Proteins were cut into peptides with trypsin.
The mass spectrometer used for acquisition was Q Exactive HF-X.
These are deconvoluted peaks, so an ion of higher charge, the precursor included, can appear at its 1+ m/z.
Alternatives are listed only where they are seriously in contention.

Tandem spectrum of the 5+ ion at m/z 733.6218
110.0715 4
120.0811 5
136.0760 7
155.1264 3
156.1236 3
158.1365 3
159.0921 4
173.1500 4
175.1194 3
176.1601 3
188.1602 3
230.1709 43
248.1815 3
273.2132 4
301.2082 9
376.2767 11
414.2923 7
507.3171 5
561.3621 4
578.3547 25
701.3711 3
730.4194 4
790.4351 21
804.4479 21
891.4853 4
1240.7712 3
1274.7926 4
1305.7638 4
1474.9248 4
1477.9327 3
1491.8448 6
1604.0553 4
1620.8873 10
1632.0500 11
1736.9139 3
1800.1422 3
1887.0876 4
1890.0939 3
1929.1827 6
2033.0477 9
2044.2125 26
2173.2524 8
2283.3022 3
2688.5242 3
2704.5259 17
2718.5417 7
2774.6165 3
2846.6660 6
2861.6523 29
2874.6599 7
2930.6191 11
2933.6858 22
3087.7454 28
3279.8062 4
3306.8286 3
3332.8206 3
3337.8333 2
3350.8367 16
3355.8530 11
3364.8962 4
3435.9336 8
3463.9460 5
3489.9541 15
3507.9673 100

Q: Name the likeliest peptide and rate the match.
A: {"[TMT6plex]-ALFQDIK[TMT6plex]K[TMT6plex]PAEDEWGK[TMT6plex]TPDAMK[TMT6plex]": "very strong, 99%"}

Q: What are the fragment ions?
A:
- tag ion, 230.1709
- b12+, 2044.2125
- y3+, 578.3547
- b5+, 804.4479
- y5+, 790.4351
- y1+, 376.2767
- b8+, 1632.0500
- y10+, 1620.8873
- y14+, 2033.0477
- b1+, 301.2082
- b13+, 2173.2524
- b2+, 414.2923
- b17+, 2874.6599
- a17+, 2846.6660
- y9+, 1491.8448
- b11+, 1929.1827
- y2+, 507.3171
- F immonium, 120.0811
- y8+, 1305.7638
- W immonium, 159.0921
- a8+, 1604.0553
- y6+, 891.4853
- b7+, 1274.7926
- b3+, 561.3621
- a1+, 273.2132
- b10+, 1800.1422

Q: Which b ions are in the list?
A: b1, b2, b3, b5, b7, b8, b10, b11, b12, b13 and b17.

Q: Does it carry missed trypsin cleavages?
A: 2 missed: after K7 and K16.

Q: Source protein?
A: Ferritin light chain (FTL, P02792), residues 77 to 98.

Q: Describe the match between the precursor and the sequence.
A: The calculated m/z equals 733.6217; accordingly, the error equals +0.2 ppm.